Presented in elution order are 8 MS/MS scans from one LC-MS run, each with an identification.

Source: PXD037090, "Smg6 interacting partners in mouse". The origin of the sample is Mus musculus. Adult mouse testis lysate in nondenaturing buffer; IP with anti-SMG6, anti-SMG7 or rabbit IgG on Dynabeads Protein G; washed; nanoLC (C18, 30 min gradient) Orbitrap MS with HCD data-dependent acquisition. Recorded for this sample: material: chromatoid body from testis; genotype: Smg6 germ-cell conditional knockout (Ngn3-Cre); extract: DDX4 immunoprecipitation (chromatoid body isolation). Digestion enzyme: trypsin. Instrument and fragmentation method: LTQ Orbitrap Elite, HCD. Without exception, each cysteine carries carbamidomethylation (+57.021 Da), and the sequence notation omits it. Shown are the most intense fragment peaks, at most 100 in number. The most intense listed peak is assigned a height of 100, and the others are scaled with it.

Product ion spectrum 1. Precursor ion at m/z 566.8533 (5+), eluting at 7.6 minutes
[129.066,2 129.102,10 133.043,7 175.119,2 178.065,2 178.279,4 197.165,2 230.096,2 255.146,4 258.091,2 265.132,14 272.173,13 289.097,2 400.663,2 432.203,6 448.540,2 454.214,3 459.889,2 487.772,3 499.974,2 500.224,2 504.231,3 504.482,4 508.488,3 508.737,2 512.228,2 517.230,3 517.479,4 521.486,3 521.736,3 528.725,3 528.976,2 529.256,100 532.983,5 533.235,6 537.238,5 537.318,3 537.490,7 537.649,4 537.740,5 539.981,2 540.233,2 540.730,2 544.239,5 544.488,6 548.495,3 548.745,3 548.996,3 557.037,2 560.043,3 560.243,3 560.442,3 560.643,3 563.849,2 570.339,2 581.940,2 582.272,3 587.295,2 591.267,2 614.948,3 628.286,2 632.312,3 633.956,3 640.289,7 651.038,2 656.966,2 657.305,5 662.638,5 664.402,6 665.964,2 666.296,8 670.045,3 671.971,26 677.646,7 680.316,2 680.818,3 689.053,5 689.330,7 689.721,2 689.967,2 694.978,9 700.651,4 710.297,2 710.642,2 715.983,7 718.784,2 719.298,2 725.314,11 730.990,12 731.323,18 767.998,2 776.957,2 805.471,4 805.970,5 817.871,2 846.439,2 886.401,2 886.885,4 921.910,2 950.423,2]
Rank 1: KLLCGHHKCENPCHAGNCQPCPR
Estimated probability: 99%
Peaks accounted for: int AG = 129.07, imm C(cam) = 133.04, y1 = 175.12, int PC-28 = 230.10, y2-17 = 255.15, int PC = 258.09, y4^2+ = 265.13, y2 = 272.17, int CQ = 289.10, y6-17^2+ = 400.66, y3 = 432.20, b11^3+ = 459.89, b8^2+ = 487.77, y4-17 = 512.23, y4 = 529.26, b14^3+ = 591.27, b15^3+ = 614.95, b10^2+ = 632.31, b16^3+ = 633.96, y5-17 = 640.29, b17^3+ = 671.97, b11-17^2+ = 680.82, b11^2+ = 689.33, y12-17^2+ = 718.78, b18^3+ = 725.31, b19^3+ = 768.00, b13^2+ = 817.87, b7 = 846.44, b14^2+ = 886.40, b16^2+ = 950.42

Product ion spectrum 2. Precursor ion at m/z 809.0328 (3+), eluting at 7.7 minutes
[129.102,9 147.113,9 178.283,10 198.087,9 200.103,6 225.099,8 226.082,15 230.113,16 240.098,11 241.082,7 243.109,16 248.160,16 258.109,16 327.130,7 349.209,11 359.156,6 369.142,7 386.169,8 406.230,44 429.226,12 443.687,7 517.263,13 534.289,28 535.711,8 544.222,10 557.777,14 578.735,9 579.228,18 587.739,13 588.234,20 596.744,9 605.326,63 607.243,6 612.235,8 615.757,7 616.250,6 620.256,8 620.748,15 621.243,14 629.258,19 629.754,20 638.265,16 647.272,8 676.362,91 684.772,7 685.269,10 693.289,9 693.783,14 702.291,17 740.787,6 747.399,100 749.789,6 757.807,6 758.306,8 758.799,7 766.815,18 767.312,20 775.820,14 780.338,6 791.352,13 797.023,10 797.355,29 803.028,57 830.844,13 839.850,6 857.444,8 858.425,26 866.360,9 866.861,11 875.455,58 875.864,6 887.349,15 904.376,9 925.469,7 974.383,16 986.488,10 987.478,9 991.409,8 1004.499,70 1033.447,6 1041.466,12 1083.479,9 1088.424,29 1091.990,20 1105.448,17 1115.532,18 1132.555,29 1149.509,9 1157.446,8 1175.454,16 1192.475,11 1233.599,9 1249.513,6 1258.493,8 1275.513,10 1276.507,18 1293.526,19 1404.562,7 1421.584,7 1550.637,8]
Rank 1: QNTSSRDDSNSTQEQAAAQGTTK
Estimated probability: 99%
Peaks accounted for: y1-18 = 129.10, y1 = 147.11, int QA = 200.10, b2-18 = 225.10, b2-17 = 226.08, int TQ = 230.11, int QE-18 = 240.10, b2 = 243.11, y2 = 248.16, int QE = 258.11, b3-17 = 327.13, y3 = 349.21, int TQE = 359.16, b7-18^2+ = 386.17, y4 = 406.23, y9-18^2+ = 429.23, b8-18^2+ = 443.69, y5-17 = 517.26, y5 = 534.29, b10-18^2+ = 544.22, y11-18^2+ = 557.78, b11-18^2+ = 587.74, b11-17^2+ = 588.23, b11^2+ = 596.74, y6 = 605.33, b12-18^2+ = 638.27, b12^2+ = 647.27, y7 = 676.36, b13-18^2+ = 702.29, y8 = 747.40, b14-18^2+ = 766.82, b14-17^2+ = 767.31, b14^2+ = 775.82, prec-18^3+ = 803.03, b15-18^2+ = 830.84, b15^2+ = 839.85, y9-18 = 857.44, y9-17 = 858.43, b16-18^2+ = 866.36, b16-17^2+ = 866.86, y9 = 875.46, b8-17 = 887.35, b8 = 904.38, b9-17 = 974.38, y10-18 = 986.49, y10-17 = 987.48, b9 = 991.41, y10 = 1004.50, y20^2+ = 1041.47, y21-17^2+ = 1083.48, b10-17 = 1088.42, y21^2+ = 1091.99, b10 = 1105.45, y11-17 = 1115.53, y11 = 1132.56, b11-17 = 1175.45, b11 = 1192.48, y12 = 1233.60, b12-18 = 1275.51, b12-17 = 1276.51, b12 = 1293.53, b13-17 = 1404.56, b13 = 1421.58, b14 = 1550.64

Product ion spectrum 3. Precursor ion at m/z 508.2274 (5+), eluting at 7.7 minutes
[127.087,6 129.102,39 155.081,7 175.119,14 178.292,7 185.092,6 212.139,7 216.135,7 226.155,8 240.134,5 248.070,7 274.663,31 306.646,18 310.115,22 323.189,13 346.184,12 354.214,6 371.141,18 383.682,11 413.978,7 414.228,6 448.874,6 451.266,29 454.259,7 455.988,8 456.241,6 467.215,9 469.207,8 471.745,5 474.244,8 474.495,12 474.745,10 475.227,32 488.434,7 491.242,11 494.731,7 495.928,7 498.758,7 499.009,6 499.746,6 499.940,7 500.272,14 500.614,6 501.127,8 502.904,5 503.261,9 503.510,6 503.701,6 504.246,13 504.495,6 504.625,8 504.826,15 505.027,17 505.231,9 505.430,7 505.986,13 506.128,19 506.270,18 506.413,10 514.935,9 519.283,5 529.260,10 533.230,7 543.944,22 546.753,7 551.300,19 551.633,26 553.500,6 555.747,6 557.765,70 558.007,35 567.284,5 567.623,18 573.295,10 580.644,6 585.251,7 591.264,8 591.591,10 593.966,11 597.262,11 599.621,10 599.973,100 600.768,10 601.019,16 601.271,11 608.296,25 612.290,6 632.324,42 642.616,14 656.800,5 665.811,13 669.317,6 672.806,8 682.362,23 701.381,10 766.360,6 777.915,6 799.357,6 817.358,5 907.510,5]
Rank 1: HGDCRDPVQQPHEGGTPGHGNER
Estimated probability: 99%
Peaks accounted for: y1 = 175.12, y5^2+ = 306.65, b3 = 310.12, b6^2+ = 371.14, y7^2+ = 383.68, y13^3+ = 448.87, b8^2+ = 469.21, y4 = 475.23, prec-18^5+ = 504.63, prec-17^5+ = 504.83, prec-17^5+ iso1 = 505.03, prec-17^5+ iso2 = 505.23, prec-17^5+ iso3 = 505.43, b9^2+ = 533.23, y11-18^2+ = 546.75, y11^2+ = 555.75, b16^3+ = 591.26, b10^2+ = 597.26, y17^3+ = 599.62, y5 = 612.29, b18^3+ = 642.62, y6 = 669.32, y13^2+ = 672.81, y7 = 766.36

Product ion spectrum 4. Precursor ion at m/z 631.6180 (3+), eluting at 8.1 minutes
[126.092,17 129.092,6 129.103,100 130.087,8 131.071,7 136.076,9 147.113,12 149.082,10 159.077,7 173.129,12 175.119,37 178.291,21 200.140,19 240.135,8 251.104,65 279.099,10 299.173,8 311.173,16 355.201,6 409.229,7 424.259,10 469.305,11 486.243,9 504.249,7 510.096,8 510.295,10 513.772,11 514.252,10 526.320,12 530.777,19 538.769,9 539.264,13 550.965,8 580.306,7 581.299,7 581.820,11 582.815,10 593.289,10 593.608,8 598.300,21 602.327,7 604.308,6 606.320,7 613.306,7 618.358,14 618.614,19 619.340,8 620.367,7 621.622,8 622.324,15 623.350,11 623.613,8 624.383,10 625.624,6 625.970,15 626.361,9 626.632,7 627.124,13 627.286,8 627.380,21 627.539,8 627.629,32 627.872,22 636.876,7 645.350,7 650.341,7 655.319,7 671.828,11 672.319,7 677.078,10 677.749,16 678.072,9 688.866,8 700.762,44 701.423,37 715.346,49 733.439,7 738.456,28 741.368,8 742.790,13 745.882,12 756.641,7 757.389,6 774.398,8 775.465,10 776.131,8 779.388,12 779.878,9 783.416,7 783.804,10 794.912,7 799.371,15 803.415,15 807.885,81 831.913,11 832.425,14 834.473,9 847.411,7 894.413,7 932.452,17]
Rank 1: DYGQSSNDRKYESTSR
Estimated probability: 90%
Peaks accounted for: imm Y = 136.08, y1 = 175.12, a2 = 251.10, b2 = 279.10, y8^2+ = 513.77, prec-18^3+ = 625.62, y11^2+ = 671.83, y12^2+ = 715.35, y14-17^2+ = 799.37, y14^2+ = 807.89

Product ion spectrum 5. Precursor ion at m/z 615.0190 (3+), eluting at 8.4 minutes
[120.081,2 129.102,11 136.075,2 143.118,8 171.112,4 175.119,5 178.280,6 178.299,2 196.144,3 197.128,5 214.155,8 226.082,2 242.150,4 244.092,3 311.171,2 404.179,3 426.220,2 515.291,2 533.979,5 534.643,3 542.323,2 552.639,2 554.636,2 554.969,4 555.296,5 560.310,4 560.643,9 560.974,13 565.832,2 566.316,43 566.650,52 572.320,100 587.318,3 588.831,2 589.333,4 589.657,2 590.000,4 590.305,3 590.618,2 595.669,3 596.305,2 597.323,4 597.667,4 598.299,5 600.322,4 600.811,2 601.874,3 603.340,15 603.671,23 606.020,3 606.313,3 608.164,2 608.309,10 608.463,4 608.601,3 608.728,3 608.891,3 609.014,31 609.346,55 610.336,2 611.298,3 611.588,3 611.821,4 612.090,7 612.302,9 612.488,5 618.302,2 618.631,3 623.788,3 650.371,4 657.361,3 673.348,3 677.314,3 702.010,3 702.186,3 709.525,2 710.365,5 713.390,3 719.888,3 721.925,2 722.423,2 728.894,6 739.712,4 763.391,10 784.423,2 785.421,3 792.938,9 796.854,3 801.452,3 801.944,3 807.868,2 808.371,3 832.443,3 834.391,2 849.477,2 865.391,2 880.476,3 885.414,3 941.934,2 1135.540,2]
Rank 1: QLSALHRAPRPTRPDK
Estimated probability: 90%
Peaks accounted for: y1-18 = 129.10, a2 = 214.16, b2 = 242.15, b3-18 = 311.17, y4 = 515.29, b10^2+ = 565.83, y10-17^2+ = 588.83, prec-18^3+ = 609.01, prec-17^3+ = 609.35, b6 = 650.37, y11-17^2+ = 657.36, y6 = 713.39, y12^2+ = 722.42, y14-17^2+ = 792.94, y14^2+ = 801.45, y15-17^2+ = 849.48

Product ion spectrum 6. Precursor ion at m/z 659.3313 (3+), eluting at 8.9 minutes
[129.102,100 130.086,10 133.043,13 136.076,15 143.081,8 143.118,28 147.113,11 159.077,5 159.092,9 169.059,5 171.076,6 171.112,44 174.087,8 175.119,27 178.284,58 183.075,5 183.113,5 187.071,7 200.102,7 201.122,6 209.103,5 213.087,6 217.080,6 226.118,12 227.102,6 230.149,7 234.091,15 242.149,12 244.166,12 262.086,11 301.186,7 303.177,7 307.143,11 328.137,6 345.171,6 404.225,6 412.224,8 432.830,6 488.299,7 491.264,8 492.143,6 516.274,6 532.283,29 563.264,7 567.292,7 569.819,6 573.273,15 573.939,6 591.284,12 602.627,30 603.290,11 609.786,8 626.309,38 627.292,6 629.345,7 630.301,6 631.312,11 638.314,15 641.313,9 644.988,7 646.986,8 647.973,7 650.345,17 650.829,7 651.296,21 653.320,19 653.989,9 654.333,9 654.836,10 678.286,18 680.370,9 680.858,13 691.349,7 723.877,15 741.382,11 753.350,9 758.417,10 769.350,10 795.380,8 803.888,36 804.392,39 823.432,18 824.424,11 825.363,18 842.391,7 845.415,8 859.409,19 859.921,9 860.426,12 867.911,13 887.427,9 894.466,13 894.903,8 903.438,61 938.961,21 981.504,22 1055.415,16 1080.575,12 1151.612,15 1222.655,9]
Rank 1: VAAQCSHAAVSAYKQTQR
Estimated probability: 99%
Peaks accounted for: imm C(cam) = 133.04, imm Y = 136.08, a2 = 143.12, b2 = 171.11, y1 = 175.12, b3 = 242.15, y2 = 303.18, y3 = 404.23, y6^2+ = 412.22, y8^2+ = 491.26, y4 = 532.28, y16^3+ = 602.63, y17^3+ = 626.31, prec-18^3+ = 653.32, y12^2+ = 680.37, y13^2+ = 723.88, y14-17^2+ = 795.38, y14^2+ = 803.89, y14^2+ iso1 = 804.39, y6 = 823.43, b8 = 825.36, y15-17^2+ = 859.41, y15^2+ = 867.91, y7 = 894.47, y16^2+ = 903.44, y17^2+ = 938.96, y8 = 981.50, y9 = 1080.58, y10 = 1151.61, y11 = 1222.66

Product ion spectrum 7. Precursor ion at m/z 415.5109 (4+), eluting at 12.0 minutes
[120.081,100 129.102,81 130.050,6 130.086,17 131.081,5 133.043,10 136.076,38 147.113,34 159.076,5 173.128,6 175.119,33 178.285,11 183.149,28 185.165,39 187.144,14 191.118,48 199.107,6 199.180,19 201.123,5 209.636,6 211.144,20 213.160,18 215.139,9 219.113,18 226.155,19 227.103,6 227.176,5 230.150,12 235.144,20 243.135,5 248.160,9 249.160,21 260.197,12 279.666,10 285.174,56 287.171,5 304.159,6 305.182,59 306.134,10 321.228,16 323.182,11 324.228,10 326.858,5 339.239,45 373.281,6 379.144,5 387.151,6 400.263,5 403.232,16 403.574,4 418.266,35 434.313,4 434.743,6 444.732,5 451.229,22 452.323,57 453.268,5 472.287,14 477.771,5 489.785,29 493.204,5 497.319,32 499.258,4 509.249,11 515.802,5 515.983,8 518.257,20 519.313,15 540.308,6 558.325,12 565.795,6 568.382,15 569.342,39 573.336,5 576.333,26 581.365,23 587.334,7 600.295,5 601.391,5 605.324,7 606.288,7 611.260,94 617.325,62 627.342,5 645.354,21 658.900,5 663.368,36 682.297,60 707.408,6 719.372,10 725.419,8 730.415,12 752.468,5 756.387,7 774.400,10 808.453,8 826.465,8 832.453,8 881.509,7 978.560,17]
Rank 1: ITKKPIPEEHLILK
Estimated probability: 90%
Peaks accounted for: y1-18 = 129.10, y1-17 = 130.09, y1 = 147.11, y3^2+ = 187.14, b2 = 215.14, y2 = 260.20, y8^3+ = 326.86, y3 = 373.28, y8^2+ = 489.79, y13^3+ = 515.98, b5 = 568.38, b10^2+ = 587.33, y11^2+ = 658.90, y6 = 752.47, y7 = 881.51, y8 = 978.56

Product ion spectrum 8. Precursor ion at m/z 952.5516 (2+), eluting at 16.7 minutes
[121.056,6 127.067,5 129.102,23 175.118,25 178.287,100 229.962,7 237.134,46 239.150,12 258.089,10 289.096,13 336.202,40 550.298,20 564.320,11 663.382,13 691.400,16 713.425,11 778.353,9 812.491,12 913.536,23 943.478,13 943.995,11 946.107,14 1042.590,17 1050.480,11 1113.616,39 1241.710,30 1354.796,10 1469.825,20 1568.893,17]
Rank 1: VHVVDLKAETVAAPVTVR
Estimated probability: 99%
Peaks accounted for: y1 = 175.12, b2 = 237.13, b3 = 336.20, b5 = 550.30, b6 = 663.38, y7 = 713.43, y8 = 812.49, y9 = 913.54, y10 = 1042.59, y11 = 1113.62, y12 = 1241.71, y13 = 1354.80, y14 = 1469.83, y15 = 1568.89